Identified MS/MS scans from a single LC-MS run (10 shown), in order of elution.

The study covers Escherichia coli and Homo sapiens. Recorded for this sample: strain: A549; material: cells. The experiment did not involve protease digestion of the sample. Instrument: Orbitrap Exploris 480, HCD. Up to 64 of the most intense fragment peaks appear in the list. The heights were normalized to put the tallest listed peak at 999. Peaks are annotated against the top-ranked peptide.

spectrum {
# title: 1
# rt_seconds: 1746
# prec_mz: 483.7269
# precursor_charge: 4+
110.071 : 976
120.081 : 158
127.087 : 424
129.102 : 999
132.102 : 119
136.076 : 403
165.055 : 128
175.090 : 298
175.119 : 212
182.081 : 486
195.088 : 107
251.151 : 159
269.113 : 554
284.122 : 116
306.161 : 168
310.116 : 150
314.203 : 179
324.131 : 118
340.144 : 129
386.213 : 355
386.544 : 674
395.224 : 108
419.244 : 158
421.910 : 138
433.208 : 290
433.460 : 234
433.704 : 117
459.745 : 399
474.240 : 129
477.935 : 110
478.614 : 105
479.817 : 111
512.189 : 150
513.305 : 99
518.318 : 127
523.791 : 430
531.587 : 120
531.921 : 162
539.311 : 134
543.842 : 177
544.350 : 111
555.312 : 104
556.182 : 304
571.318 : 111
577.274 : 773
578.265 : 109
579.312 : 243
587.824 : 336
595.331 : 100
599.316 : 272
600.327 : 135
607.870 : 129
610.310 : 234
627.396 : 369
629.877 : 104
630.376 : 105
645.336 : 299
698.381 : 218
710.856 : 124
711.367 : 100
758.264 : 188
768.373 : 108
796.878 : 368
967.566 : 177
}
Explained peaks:
* 110.07 = imm. H
* 577.27 = y14+++
* 523.79 = y8++
* 459.75 = y7++
* 796.88 = y13++
* 386.21 = y6-H2O++
* 587.82 = y9++
* 645.34 = y10++
* 175.09 = a2
* 433.21 = y14++++
* 579.31 = y9-NH3++
* 433.46 = y14++++ iso1
* 175.12 = y1
* 758.26 = b7
* 306.16 = y2
* 531.92 = y13+++ iso1
* 251.15 = y4-NH3++
* 419.24 = y3
* 310.12 = int HGD
* 512.19 = b5
* 474.24 = y11+++
* 340.14 = b3
* 518.32 = y4
* 710.86 = y11++
* 531.59 = y13+++
* 768.37 = y12++
* 395.22 = y6++
* 195.09 = int HG
Best hit: AMHGDMDQKERDVIMR
Assignment confidence: 99%
Molecular formula: C77H130N26O26S3
Monoisotopic mass: 1930.8812 Da
Precursor error: -1.4 ppm
Share of listed intensity explained: 48%

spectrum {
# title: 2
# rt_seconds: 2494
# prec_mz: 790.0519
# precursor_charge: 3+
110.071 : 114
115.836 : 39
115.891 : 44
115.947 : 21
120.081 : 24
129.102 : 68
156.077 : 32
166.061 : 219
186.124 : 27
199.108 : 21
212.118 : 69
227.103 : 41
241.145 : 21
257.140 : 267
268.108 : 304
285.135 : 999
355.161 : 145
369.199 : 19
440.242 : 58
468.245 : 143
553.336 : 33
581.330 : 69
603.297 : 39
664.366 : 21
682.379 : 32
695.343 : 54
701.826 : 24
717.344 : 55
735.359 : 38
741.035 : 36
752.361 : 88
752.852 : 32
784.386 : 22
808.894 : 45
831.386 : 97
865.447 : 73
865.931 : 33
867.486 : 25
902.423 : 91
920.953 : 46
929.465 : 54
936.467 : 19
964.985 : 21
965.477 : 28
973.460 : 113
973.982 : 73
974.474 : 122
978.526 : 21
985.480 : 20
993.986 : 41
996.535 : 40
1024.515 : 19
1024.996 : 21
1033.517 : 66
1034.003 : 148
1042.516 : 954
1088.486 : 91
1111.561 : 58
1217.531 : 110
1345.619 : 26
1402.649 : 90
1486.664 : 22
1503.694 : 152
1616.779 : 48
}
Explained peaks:
* 285.14 = b2
* 1042.52 = y19++
* 257.14 = a2
* 1503.69 = y14
* 1034.00 = y19-NH3++
* 355.16 = int PEQ
* 468.25 = int PEQL
* 110.07 = imm. H
* 973.46 = y9
* 1217.53 = y11
* 831.39 = y7
* 902.42 = y8
* 1088.49 = y10
* 1402.65 = y13
* 581.33 = int PEQLI
* 717.34 = y6
* 695.34 = y19+++
* 929.47 = y17++
* 1616.78 = y15
* 920.95 = y17-NH3++
* 808.89 = y15++
* 227.10 = int PE
* 993.99 = y18++
* 603.30 = y5
* 741.04 = y20+++
* 682.38 = int PEQLIT
* 156.08 = y1
* 186.12 = int GK
* 1345.62 = y12
* 120.08 = imm. F
* 701.83 = y13++
* 1486.66 = y14-NH3
* 199.11 = int PE-CO
* 985.48 = y18-NH3++
* 369.20 = y3
Best hit: FHPEQLITGKEDAANNYARGH
Assignment confidence: 99%
Molecular formula: C103H154N32O33
Monoisotopic mass: 2367.1356 Da
Precursor error: -0.7 ppm
Share of listed intensity explained: 72%

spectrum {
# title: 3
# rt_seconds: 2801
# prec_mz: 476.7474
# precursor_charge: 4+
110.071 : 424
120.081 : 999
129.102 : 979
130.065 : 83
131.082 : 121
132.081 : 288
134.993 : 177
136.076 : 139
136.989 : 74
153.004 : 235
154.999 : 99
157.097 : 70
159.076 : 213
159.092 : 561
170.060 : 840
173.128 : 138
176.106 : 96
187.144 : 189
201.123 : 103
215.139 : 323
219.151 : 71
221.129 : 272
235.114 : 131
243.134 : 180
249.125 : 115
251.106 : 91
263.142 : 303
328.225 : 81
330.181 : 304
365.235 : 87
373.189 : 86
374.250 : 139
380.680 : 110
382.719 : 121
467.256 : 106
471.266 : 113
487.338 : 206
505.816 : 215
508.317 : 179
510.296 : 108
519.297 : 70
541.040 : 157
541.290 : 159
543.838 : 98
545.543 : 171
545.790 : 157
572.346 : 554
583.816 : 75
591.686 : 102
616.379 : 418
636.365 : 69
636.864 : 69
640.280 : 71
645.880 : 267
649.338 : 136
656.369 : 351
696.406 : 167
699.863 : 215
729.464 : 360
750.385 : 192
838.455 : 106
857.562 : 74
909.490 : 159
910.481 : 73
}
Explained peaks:
* 120.08 = imm. F
* 129.10 = y1-H2O
* 110.07 = imm. H
* 699.86 = y14++
* 159.08 = b2
* 750.39 = y15++
* 909.49 = y10
* 649.34 = y13++
* 131.08 = a2
* 838.46 = y9
* 201.12 = y2-NH3
* 583.82 = y12++
* 519.30 = y11++
Best hit: TGVFTTMEKAGAHLQGGAK
Assignment confidence: 90%
Molecular formula: C82H134N24O26S
Monoisotopic mass: 1902.9622 Da
Precursor error: -0.9 ppm
Share of listed intensity explained: 28%

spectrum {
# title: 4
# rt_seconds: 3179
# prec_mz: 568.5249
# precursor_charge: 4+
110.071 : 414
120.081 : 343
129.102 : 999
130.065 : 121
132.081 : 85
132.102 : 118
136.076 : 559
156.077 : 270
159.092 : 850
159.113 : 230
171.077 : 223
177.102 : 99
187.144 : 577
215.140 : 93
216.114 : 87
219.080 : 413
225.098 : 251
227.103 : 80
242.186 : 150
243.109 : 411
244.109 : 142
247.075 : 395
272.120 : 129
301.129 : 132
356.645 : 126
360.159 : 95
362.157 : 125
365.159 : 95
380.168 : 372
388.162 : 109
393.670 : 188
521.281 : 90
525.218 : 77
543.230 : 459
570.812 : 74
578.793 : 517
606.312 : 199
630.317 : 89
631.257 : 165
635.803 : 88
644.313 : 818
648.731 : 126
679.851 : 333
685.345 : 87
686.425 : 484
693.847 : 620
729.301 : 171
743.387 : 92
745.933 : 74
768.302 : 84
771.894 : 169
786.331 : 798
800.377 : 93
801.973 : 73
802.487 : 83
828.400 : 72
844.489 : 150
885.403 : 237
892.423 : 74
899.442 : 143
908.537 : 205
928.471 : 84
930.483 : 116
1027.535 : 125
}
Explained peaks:
* 159.09 = imm. W
* 644.31 = b11++
* 786.33 = y6
* 693.85 = b12++
* 136.08 = imm. Y
* 578.79 = b10++
* 543.23 = y4
* 110.07 = imm. H
* 219.08 = a2
* 243.11 = y2
* 247.08 = b2
* 380.17 = y3
* 156.08 = y1
* 225.10 = y2-H2O
* 885.40 = y7
* 393.67 = y6++
* 771.89 = b14++
* 242.19 = int LK
* 244.11 = int GW
* 301.13 = int YH
* 272.12 = y4++
* 362.16 = y3-H2O
* 1027.54 = b9
* 930.48 = b8
* 388.16 = int YHS
* 360.16 = b3
* 365.16 = y5++
* 743.39 = b13++
* 635.80 = b11-NH3++
* 216.11 = int GW-CO
* 227.10 = int PE
* 525.22 = y4-H2O
* 892.42 = y15++
Best hit: DMLKQTGRPEMVVGWYHSH
Assignment confidence: 99%
Molecular formula: C100H151N29O28S2
Monoisotopic mass: 2270.0725 Da
Precursor error: -0.9 ppm
Share of listed intensity explained: 62%

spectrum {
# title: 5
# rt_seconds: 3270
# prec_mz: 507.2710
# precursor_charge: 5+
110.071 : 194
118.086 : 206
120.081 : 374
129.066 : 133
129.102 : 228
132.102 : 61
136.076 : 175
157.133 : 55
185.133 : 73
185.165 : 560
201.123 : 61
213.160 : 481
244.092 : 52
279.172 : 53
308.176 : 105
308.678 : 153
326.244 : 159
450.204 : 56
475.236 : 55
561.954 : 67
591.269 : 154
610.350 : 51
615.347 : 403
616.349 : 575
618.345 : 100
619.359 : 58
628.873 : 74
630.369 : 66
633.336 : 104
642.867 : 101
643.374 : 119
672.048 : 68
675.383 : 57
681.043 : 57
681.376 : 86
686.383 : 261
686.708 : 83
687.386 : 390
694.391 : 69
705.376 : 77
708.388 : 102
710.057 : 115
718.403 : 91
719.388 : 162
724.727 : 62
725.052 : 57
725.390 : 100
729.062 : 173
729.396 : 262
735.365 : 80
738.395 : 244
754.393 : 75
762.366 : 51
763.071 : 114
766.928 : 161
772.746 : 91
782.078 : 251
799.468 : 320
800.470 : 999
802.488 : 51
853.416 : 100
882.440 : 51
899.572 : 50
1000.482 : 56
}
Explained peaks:
* 120.08 = imm. F
* 118.09 = y1
* 110.07 = imm. H
* 766.93 = y14++
* 129.07 = b2
* 618.35 = y11++
* 853.42 = b9
* 718.40 = y13++
* 1000.48 = b10
* 244.09 = b3
Best hit: AGDDAPRAVFPSIVGRPRHQGVMV
Assignment confidence: 90%
Molecular formula: C110H178N36O31S
Monoisotopic mass: 2531.3179 Da
Precursor error: +0.3 ppm
Share of listed intensity explained: 15%

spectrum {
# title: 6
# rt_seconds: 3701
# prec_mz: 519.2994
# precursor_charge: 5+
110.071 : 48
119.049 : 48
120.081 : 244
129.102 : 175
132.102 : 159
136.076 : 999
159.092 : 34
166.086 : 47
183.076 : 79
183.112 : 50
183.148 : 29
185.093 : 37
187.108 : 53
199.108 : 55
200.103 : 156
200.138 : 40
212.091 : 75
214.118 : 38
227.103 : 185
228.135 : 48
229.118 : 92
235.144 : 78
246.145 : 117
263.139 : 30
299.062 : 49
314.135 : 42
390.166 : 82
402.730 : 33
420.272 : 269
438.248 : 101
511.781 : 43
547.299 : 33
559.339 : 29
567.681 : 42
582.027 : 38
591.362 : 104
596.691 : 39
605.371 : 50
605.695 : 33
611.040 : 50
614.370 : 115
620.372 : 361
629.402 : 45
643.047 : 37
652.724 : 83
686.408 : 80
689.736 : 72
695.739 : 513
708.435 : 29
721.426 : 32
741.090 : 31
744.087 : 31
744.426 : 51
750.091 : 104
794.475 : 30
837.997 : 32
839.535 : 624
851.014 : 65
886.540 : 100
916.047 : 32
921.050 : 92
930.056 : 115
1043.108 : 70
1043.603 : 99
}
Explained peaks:
* 136.08 = imm. Y
* 695.74 = b19+++
* 620.37 = b17+++
* 120.08 = imm. F
* 227.10 = int PE
* 132.10 = y1
* 246.15 = y2
* 930.06 = b17++
* 750.09 = b20+++
* 591.36 = b16+++
* 886.54 = b16++
* 1043.60 = b19++ iso1
* 921.05 = b17-H2O++
* 229.12 = y2-NH3
* 652.72 = b18+++
* 390.17 = int PEY
* 235.14 = a2
* 1043.11 = b19++
* 851.01 = b15++
* 199.11 = int PE-CO
* 228.14 = y2-H2O
* 567.68 = b15+++
* 314.14 = int SPE
* 200.14 = int KA
* 214.12 = int VN
* 185.09 = int SP
* 794.48 = b14++
* 263.14 = b2
Best hit: YVGRLSARPKLKAFLASPEYVNL
Assignment confidence: 90%
Molecular formula: C121H194N32O31
Monoisotopic mass: 2591.4588 Da
Precursor error: +0.7 ppm
Share of listed intensity explained: 59%

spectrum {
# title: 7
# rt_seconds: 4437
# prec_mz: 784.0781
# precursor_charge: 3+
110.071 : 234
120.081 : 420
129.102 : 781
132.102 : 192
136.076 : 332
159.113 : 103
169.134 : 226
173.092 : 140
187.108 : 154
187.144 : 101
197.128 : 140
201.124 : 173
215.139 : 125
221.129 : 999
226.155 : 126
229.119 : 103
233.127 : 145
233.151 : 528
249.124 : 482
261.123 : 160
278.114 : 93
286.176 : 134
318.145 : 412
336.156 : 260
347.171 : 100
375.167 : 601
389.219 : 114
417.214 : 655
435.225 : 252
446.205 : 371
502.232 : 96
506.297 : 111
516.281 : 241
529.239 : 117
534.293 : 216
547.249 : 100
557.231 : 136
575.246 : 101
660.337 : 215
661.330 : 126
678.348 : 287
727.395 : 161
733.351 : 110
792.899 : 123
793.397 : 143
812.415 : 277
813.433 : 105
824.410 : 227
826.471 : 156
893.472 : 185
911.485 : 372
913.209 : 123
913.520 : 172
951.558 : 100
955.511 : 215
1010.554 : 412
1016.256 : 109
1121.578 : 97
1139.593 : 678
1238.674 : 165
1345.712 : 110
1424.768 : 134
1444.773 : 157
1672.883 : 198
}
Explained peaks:
* 221.13 = a2
* 417.21 = b4-H2O
* 375.17 = int PYN
* 233.15 = y2
* 249.12 = b2
* 120.08 = imm. F
* 318.15 = b3-H2O
* 446.21 = int PYNA
* 136.08 = imm. Y
* 678.35 = y6
* 336.16 = b3
* 435.23 = b4
* 516.28 = b5-H2O
* 169.13 = int VP-CO
* 534.29 = b5
* 660.34 = y6-H2O
* 1672.88 = b16
* 132.10 = y1
* 201.12 = int TV
* 261.12 = int PY
* 1444.77 = b14
* 187.11 = int SV
* 233.13 = int PY-CO
* 173.09 = int AT
* 197.13 = int VP
* 286.18 = y3-H2O
* 226.16 = int PK
* 215.14 = y2-H2O
* 506.30 = a5
* 1345.71 = b13
* 159.11 = int SV-CO
* 229.12 = int VE
* 547.25 = int PYNAT
* 278.11 = int YN
Best hit: TFSVVPSPKVSDTVVEPYNATL
Assignment confidence: 90%
Molecular formula: C107H168N24O35
Monoisotopic mass: 2349.2104 Da
Precursor error: +0.9 ppm
Share of listed intensity explained: 60%

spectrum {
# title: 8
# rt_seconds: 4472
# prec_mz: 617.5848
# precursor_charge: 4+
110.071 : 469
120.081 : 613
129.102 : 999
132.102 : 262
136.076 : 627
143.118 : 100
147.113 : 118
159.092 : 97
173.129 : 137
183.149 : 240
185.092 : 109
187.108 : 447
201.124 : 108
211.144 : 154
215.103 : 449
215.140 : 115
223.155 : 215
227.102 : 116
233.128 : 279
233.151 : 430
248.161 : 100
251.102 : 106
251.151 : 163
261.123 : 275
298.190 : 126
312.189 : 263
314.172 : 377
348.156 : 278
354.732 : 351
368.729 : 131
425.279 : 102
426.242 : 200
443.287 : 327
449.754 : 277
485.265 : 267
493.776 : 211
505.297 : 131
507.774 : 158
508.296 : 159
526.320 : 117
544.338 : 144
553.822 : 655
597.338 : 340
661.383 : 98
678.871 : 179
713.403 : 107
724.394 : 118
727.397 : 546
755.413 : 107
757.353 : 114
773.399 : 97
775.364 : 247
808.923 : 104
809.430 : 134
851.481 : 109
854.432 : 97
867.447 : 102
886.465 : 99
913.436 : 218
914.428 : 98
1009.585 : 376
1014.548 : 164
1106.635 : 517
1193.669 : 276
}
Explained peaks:
* 129.10 = y1-H2O
* 553.82 = y9++
* 136.08 = imm. Y
* 120.08 = imm. F
* 727.40 = y12++
* 1106.64 = y9
* 110.07 = imm. H
* 1009.59 = y8
* 597.34 = y10++
* 233.13 = int YP-CO
* 348.16 = int PYS
* 1193.67 = y10
* 261.12 = int YP
* 485.27 = y12+++
* 312.19 = b5++
* 183.15 = int PI-CO
* 223.16 = a2
* 426.24 = b7++
* 678.87 = y11++
* 1014.55 = b8
* 251.15 = b2
* 507.77 = b8++
* 211.14 = int PI
* 809.43 = y13++ iso1
* 368.73 = b6++
* 505.30 = y8++
* 147.11 = y1
* 526.32 = b4
* 215.14 = int LT
* 851.48 = b7
* 185.09 = int SP
* 251.10 = int YS
* 808.92 = y13++
* 248.16 = y2
Best hit: HIKFPIDYPYSPPTFRFLTK
Assignment confidence: 99%
Molecular formula: C122H175N27O28
Monoisotopic mass: 2466.3100 Da
Precursor error: +0.0 ppm
Share of listed intensity explained: 62%

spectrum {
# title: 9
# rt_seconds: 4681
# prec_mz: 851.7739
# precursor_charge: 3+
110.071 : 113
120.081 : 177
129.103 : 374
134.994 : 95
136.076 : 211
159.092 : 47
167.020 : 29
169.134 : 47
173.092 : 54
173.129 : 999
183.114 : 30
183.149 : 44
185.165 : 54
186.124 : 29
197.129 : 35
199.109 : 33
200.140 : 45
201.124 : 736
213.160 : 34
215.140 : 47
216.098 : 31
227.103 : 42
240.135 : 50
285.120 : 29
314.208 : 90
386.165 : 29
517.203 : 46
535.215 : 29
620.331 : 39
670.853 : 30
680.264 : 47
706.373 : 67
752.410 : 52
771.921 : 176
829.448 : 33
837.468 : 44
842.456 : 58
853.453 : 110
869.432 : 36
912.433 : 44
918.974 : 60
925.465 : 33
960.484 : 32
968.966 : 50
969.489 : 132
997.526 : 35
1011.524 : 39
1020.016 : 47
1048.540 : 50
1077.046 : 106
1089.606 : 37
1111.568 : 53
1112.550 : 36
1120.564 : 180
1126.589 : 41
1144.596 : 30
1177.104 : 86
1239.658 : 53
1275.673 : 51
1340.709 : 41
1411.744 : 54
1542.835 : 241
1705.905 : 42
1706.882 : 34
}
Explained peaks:
* 173.13 = a2
* 201.12 = b2
* 1542.84 = y14
* 136.08 = imm. Y
* 1120.56 = y21++
* 771.92 = y14++
* 969.49 = y17++
* 853.45 = y15++
* 1077.05 = y20++
* 314.21 = b3
* 1177.10 = y22++
* 918.97 = y16++
* 185.17 = int VL-CO
* 173.09 = int TA
* 1111.57 = y21-H2O++
* 1275.67 = y11
* 1048.54 = y19++
* 215.14 = int IT
* 1020.02 = y18++
* 1705.91 = y15
* 1011.52 = y18-NH3++
* 1089.61 = y9
* 197.13 = int IT-H2O
* 213.16 = int VL
* 960.48 = y17-H2O++
* 216.10 = int GGT
* 183.11 = b2-H2O
Best hit: TVLSGGTTMYPGIADRMQKEITAL
Assignment confidence: 90%
Molecular formula: C110H185N29O36S2
Monoisotopic mass: 2552.2978 Da
Precursor error: +0.8 ppm
Share of listed intensity explained: 64%

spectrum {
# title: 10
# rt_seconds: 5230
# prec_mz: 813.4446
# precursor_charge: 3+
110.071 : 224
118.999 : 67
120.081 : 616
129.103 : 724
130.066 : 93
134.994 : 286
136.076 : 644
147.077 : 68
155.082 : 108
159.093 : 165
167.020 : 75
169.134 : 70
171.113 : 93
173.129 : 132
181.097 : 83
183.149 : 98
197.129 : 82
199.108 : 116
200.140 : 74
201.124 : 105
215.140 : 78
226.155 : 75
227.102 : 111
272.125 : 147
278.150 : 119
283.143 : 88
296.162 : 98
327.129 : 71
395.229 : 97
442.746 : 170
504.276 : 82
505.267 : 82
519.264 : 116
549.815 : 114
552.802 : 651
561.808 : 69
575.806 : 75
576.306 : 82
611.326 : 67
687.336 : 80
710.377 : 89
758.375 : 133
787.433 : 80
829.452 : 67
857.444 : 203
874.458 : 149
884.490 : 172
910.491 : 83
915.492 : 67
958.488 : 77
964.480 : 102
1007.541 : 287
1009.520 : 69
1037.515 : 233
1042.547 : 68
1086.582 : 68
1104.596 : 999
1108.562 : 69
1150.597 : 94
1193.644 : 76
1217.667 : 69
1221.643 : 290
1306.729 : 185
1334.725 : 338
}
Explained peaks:
* 1104.60 = y10
* 129.10 = y1-H2O
* 552.80 = y10++
* 136.08 = imm. Y
* 120.08 = imm. F
* 1334.73 = b12
* 1221.64 = b11
* 1007.54 = y9
* 1037.52 = b9
* 1306.73 = a12
* 874.46 = b8
* 278.15 = int PPT-H2O
* 199.11 = int PT
* 519.26 = b9++
* 201.12 = y4-NH3++
* 296.16 = int PPT
* 395.23 = int PPTV
* 1150.60 = b10
* 171.11 = int AV
* 710.38 = y6
* 910.49 = y8
* 181.10 = int PT-H2O
* 504.28 = y9++
* 576.31 = b10++ iso1
* 687.34 = int PPTVYE
* 1193.64 = a11
* 575.81 = b10++
* 327.13 = b4-NH3
* 1009.52 = a9
* 1086.58 = y10-H2O
* 611.33 = b11++
Best hit: GSQANRLFYLALPPTVYEAVTK
Assignment confidence: 90%
Molecular formula: C113H176N28O32
Monoisotopic mass: 2437.3005 Da
Precursor error: +4.7 ppm
Share of listed intensity explained: 66%